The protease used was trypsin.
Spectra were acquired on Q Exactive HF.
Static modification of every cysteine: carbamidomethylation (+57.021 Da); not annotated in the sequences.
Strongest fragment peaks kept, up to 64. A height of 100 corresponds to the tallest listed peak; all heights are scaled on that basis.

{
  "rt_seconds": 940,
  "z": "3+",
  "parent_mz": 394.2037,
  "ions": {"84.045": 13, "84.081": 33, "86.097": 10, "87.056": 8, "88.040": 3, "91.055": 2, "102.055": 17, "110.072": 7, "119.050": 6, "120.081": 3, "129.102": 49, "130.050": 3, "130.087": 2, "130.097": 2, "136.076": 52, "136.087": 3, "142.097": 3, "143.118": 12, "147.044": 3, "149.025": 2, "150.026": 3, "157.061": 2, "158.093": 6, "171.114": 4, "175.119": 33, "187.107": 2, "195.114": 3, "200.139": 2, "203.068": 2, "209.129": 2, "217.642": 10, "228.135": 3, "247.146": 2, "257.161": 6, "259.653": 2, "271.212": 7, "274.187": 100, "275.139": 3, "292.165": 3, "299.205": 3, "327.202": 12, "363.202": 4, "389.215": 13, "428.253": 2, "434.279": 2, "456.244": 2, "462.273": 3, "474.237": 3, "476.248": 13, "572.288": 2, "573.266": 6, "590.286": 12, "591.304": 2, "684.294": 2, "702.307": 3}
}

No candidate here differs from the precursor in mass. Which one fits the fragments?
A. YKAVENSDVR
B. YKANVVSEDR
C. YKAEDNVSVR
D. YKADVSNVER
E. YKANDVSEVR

Answer A: YKAVENSDVR.

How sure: 0.98
Explained peaks: 175.119 is y1, 274.187 is y2, 389.215 is y3, 195.114 is y3^2+, 476.248 is y4, 590.286 is y5, 292.165 is b2, 363.202 is b3, 462.273 is b4, 591.304 is b5, 158.093 is y1-NH3, 257.161 is y2-NH3, 572.288 is y5-H2O, 573.266 is y5-NH3, 702.307 is y6-NH3, 275.139 is b2-NH3, 434.279 is a4, 143.118 is int(AV-CO), 171.114 is int(AV), 200.139 is int(KA), 203.068 is int(SD), 299.205 is int(KAV), 428.253 is int(KAVE), 84.045 is imm. E-H2O, 84.081 is imm. K-NH3, 87.056 is imm. N, 88.040 is imm. D, 102.055 is imm. E, 136.076 is imm. Y